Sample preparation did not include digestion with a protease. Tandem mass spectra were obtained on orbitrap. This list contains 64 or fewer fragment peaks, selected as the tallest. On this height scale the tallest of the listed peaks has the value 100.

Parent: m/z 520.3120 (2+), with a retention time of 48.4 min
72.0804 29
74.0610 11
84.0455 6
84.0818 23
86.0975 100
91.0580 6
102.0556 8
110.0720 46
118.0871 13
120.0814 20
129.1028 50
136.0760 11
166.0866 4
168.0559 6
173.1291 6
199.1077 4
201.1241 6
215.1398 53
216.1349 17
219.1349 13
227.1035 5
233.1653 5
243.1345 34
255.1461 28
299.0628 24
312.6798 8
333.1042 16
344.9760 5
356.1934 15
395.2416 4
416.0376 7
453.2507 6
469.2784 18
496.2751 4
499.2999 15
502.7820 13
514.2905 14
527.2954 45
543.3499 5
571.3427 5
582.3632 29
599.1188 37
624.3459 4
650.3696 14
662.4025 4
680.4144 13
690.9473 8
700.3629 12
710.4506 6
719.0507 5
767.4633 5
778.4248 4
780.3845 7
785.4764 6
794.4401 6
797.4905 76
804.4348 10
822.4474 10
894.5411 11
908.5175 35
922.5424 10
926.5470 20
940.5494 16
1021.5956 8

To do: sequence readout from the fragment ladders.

Given a precursor m/z of 520.3120 and a charge of 2+, the neutral mass equals 1038.609 Da.

We read the y series from the C-terminus, starting from water plus a proton (19.018):
y1 118.0871: +99.0693 = V
y2 255.1461: +137.0590 = H
y3 356.1934: +101.0473 = T
y4 469.2784: +113.0850 = L/I
y5 582.3632: +113.0848 = L/I
y6 710.4506: +128.0874 = K
y7 797.4905: +87.0399 = S
y8 926.5470: +129.0565 = E
Subtracting the last y ion from MH+: 113.07 = L/I

b series from the N-terminal end, starting value H+ (1.007):
b2 243.1345: +242.1272 = a gap consistent with E + L/I, or K + N
b(n) 571.3427: +328.2082 = residues not identified by this step
b(n) 785.4764: +214.1337 = a gap consistent with L/I + T
b(n) 922.5424: +137.0660 = H
Beyond the last b ion, up to the whole peptide (MH+, less water): 99.06 = V

The match is LESKILTHV (calculated mass 1038.607 Da). Note that the steps do not separate L from I.

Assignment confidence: 99%
Identified fragments: 72.0804 [V immonium], 74.0610 [T immonium], 84.0455 [E-H2O immonium], 84.0818 [K-NH3 immonium], 86.0975 [L/I immonium], 102.0556 [E immonium], 110.0720 [H immonium], 118.0871 [y1], 215.1398 [a2], 216.1349 [int(SK)], 243.1345 [b2], 255.1461 [y2], 356.1934 [y3], 469.2784 [y4], 543.3499 [a5], 571.3427 [b5], 582.3632 [y5], 710.4506 [y6], 767.4633 [b7-H2O], 785.4764 [b7], 797.4905 [y7], 894.5411 [a8], 908.5175 [y8-H2O], 922.5424 [b8], 926.5470 [y8]